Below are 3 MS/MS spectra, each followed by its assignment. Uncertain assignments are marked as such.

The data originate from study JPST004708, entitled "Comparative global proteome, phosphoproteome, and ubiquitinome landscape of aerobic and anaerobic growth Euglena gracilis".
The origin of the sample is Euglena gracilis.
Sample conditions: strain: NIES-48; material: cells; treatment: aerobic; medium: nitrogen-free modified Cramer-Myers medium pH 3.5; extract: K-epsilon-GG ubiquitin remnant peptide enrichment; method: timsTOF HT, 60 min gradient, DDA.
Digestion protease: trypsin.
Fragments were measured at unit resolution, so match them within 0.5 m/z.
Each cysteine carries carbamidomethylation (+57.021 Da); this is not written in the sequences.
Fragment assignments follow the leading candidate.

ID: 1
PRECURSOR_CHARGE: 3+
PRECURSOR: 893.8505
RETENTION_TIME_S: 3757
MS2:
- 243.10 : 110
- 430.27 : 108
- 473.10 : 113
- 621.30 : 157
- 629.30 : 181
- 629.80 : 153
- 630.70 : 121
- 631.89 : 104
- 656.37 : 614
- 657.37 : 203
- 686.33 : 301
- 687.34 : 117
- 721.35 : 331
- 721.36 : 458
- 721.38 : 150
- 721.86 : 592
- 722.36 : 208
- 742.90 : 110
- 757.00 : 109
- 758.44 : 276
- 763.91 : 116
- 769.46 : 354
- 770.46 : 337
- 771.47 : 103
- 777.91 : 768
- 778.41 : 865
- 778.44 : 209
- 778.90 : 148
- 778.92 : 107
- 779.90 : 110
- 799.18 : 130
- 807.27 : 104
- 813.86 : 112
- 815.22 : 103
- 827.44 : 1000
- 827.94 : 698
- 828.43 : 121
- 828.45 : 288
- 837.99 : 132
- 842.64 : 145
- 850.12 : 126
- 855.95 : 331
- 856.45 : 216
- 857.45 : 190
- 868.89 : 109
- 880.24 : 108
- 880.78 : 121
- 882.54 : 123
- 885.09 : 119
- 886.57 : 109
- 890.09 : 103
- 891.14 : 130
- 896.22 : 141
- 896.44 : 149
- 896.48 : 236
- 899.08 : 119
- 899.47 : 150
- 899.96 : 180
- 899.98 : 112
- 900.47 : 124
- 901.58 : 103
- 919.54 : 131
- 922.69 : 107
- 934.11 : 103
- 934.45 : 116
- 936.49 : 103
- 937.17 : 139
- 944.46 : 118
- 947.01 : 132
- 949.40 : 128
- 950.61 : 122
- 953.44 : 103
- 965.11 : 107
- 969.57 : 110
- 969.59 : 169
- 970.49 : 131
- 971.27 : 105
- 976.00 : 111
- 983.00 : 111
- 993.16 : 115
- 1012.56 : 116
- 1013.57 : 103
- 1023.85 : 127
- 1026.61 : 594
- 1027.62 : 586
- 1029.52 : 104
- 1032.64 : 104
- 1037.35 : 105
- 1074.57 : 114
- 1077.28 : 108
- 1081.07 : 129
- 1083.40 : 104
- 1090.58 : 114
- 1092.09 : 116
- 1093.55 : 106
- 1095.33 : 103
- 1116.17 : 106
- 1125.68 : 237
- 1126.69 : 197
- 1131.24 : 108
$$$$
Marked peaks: {"y4": 430.27, "y6 +PE": 656.37, "y7 +L": 769.46, "y8 +I": 882.54, "y9 +S": 969.59, "y10 +G": 1026.61, "y11 +V": 1125.68, "b11²⁺": 629.30, "b12²⁺ +L": 686.33, "b13²⁺ +A": 721.86, "b14²⁺ +I": 778.41, "b15²⁺ +V": 827.44, "b16²⁺ +G": 855.95, "b17²⁺ +S": 899.47, "b19²⁺ +IL": 1012.56, "y6 isotope": 657.37, "y9 isotope": 970.49}
Proposed peptide: VSEVFHARLSMLAIVGSILPELLGK (prob. 99%)
Modifications: none; Calculated monoisotopic mass: 2678.5193 Da; Precursor error: +3.9 ppm; Backbone bonds with an ion: 10 of 24; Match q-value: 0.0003; Neutral mass: 2678.530 Da

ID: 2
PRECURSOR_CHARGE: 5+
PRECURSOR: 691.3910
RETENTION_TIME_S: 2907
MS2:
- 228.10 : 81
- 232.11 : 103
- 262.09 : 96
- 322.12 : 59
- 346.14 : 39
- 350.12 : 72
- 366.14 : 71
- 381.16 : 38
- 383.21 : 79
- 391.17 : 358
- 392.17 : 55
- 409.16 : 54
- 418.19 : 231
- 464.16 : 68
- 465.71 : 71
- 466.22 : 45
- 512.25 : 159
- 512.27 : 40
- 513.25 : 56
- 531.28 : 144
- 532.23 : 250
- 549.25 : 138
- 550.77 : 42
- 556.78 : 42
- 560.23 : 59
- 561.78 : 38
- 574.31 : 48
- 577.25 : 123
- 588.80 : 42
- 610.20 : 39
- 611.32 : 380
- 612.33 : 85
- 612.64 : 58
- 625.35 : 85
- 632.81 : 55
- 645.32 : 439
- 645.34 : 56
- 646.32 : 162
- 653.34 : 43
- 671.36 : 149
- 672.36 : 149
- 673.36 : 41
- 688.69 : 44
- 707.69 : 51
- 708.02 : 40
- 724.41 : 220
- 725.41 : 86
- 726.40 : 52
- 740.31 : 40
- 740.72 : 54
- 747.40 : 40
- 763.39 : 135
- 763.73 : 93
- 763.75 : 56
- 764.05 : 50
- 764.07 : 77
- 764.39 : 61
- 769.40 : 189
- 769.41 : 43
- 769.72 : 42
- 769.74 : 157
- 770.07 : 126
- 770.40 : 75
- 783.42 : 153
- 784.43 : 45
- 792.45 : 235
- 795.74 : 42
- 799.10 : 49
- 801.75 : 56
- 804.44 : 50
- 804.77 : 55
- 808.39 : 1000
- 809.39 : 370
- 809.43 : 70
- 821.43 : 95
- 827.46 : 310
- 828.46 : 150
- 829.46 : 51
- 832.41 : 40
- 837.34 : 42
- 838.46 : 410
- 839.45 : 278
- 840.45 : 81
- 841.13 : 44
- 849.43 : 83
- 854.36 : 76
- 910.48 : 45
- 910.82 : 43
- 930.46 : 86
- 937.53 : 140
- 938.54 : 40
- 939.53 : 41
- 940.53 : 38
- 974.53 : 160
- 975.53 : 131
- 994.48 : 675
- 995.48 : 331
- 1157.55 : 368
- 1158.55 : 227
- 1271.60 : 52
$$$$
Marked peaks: {"y3 +HVK": 383.21, "y5 +VE": 611.32, "y6 +L": 724.41, "y7 +N": 838.46, "y8 +V": 937.53, "b6": 625.35, "b8 +TG": 783.42, "b9 +M(ox)": 930.46, "b9²⁺": 465.71, "b11²⁺ +LG": 550.77, "b22³⁺": 769.74, "y2-H2O": 228.10, "y3-NH3": 366.14, "y7-NH3": 821.43, "y4 or b5": 512.25, "y5 isotope": 612.33, "y6 isotope": 725.41, "b8 isotope": 784.43, "y7 isotope": 839.45, "y8 isotope": 938.54}
Proposed peptide: NGRLALTGM(ox)LGLEVQRHVTGVSPLVNLVEHVK (prob. 99%)
Modifications: oxidation on M9; Calculated monoisotopic mass: 3451.9086 Da; Precursor error: +2.9 ppm; Backbone bonds with an ion: 10 of 31; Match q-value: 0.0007; Neutral mass: 3451.919 Da

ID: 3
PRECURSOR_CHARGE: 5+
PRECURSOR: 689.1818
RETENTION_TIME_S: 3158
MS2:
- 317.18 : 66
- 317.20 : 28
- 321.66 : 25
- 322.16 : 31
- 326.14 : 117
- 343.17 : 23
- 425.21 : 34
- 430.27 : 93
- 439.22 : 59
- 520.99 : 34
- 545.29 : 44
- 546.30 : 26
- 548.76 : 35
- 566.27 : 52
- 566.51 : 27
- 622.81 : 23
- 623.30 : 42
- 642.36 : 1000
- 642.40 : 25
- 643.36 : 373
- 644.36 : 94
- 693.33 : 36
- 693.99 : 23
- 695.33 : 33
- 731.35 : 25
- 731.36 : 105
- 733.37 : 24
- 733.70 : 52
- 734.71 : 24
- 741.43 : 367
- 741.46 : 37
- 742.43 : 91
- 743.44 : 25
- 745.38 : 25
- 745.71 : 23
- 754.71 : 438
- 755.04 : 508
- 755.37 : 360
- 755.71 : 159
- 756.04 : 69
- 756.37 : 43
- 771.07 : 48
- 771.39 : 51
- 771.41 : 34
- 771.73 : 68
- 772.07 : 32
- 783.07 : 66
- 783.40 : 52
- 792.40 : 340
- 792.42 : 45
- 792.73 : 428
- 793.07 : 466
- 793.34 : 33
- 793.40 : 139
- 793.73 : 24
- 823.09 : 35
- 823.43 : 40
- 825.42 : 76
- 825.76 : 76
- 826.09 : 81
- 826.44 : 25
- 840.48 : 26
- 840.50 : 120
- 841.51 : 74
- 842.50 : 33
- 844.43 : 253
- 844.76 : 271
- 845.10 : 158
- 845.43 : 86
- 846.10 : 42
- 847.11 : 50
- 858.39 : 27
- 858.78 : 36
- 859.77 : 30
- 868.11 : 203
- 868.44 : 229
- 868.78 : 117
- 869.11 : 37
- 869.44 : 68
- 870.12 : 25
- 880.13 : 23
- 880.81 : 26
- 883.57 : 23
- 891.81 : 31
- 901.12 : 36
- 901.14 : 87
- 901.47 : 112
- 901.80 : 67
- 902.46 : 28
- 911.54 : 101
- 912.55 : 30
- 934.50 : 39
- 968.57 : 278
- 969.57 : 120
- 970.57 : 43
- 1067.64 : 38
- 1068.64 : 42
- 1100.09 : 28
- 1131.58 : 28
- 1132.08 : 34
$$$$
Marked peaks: {"y3 +LGK": 317.18, "y4 +I": 430.27, "y5 +D": 545.29, "y6 +P": 642.36, "y7 +V": 741.43, "y8 +V": 840.50, "y9 +A": 911.54, "y10 +G": 968.57, "y11 +V": 1067.64, "b19²⁺": 1131.58, "b19³⁺": 755.04, "b20³⁺ +I": 792.73, "b22³⁺ +VG": 844.76, "b23³⁺ +A": 868.44, "b24³⁺ +V": 901.14, "b18³⁺ or y21-H2O³⁺": 731.36, "y8 isotope": 841.51, "y9 isotope": 912.55, "y10 isotope": 969.57}
Proposed peptide: VFERMRVSEVYHGRLAM(ox)LAIVGAVVPDILGK (prob. 80%); or VFERM(ox)RVSEVYHGRLAMLAIVGAVVPDILGK (prob. 15%)
Neutral mass: 3440.873 Da